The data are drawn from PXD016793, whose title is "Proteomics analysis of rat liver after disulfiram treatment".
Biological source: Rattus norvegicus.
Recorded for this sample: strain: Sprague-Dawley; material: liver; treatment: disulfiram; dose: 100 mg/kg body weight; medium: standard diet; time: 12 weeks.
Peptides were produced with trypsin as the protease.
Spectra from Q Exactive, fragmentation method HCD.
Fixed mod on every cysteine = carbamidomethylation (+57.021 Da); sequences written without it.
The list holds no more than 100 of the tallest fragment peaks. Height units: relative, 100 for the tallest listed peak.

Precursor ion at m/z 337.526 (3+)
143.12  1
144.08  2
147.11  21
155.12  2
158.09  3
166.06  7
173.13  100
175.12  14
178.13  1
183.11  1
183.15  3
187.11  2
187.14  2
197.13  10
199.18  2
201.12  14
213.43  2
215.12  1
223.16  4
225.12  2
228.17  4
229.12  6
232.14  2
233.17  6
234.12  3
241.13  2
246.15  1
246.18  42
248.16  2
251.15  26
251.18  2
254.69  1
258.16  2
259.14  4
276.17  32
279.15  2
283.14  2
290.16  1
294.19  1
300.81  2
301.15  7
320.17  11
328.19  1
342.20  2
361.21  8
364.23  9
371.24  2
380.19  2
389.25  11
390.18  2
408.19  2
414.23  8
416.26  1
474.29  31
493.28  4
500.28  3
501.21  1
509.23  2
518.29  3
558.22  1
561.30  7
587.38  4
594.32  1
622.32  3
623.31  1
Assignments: {"y1": 175.12, "y2": 276.17, "y3": 389.25, "y4": 518.29, "b2": 251.15, "b3": 364.23, "b4": 493.28, "b5": 622.32, "y1-NH3": 158.09, "y2-H2O": 258.16, "y2-NH3": 259.14, "y3-H2O": 371.24, "y4-H2O": 500.28, "a2": 223.16, "a5": 594.32, "internal HLE": 380.19, "internal HLEE": 509.23}
Best match: IHLEELTR [99%]
Formula: C44H75N13O14
Calculated mass: 1009.5556 Da
Share of listed intensity explained: 26%
From protein: Xaa-Pro dipeptidase (Pepd, Q5I0D7)
Residues: 336-343
Taxon: Rattus norvegicus
Residues the ladder does not order: I1-H2